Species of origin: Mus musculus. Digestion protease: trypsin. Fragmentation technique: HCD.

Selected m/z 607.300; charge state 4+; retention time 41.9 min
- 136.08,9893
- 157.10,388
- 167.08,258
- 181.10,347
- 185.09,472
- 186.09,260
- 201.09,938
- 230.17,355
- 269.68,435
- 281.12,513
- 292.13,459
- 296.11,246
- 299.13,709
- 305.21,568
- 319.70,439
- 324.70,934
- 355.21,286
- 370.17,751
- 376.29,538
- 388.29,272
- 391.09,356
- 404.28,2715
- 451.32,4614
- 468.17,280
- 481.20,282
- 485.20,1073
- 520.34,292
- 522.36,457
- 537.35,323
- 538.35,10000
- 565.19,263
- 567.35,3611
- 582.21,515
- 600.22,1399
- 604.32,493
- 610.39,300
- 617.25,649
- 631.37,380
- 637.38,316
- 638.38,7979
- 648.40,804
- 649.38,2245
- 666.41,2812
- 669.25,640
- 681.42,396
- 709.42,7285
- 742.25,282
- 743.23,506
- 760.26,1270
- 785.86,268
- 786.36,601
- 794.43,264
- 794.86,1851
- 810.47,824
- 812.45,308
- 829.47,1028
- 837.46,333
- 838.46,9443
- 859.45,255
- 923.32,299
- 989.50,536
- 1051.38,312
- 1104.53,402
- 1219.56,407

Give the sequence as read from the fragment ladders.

A neutral mass of 2425.171 Da follows from the precursor at m/z 607.300 with charge 4+.

Start at 19.018 (water plus a proton) and follow the y series from the C-terminus:
y1 451.32: +432.30 = K(+304.21)
y2 538.35: +87.03 = S
y3 666.41: +128.06 = Q
y4 829.47: +163.06 = Y
y5 989.50: +160.03 = C(+57.02)
y6 1104.53: +115.03 = D
y7 1219.56: +115.03 = D
Step from the final y ion to the whole peptide (MH+): 1206.62 = a gap (residues unknown)

For the b series, read from the N-terminus and start from a proton (1.007):
b1 404.28: +403.27 = V with the terminal +304.21
b2 567.35: +163.07 = Y
b3 638.38: +71.03 = A
b4 709.42: +71.04 = A
b5 838.46: +129.04 = E

Joining the ladders at b 838.46 and y 1219.56: 369.17 = a gap (residues unknown)

Combined: [TMTpro]-VYAAE<369.17>DDC[Carbamidomethyl]YQSK[TMTpro]. These steps give only the mass of each gap.

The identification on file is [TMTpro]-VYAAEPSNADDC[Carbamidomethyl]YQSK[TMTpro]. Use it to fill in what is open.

369.17 = PSNA (calculated 369.165)
Total: 2425.172 Da calculated, 2425.171 Da from the precursor.

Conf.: near certain, 99%
Annotated peaks: 136.08 is Imm-Y | 157.10 is int(PS-CO) | 167.08 is int(PS-H2O) | 185.09 is int(PS) | 186.09 is int(NA) | 201.09 is int(AE) | 269.68 is y2++ | 281.12 is int(PSN-H2O) | 292.13 is int(YQ) | 299.13 is int(PSN) | 305.21 is intact tag | 324.70 is y3-H2O++ | 370.17 is int(PSNA) | 376.29 is a1+ | 391.09 is int(DDC[Carbamidomethyl]) | 404.28 is b1+ | 451.32 is y1+ | 485.20 is int(PSNAD) | 520.34 is y2-H2O+ | 538.35 is y2+ | 567.35 is b2+ | 600.22 is int(PSNADD) | 610.39 is a3+ | 638.38 is b3+ | 648.40 is y3-H2O+ | 649.38 is y3-NH3+ | 666.41 is y3+ | 681.42 is a4+ | 709.42 is b4+ | 785.86 is y11-H2O++ | 786.36 is y11-NH3++ | 794.86 is y11++ | 810.47 is a5+ | 812.45 is y4-NH3+ | 829.47 is y4+ | 838.46 is b5+ | 989.50 is y5+ | 1104.53 is y6+ | 1219.56 is y7+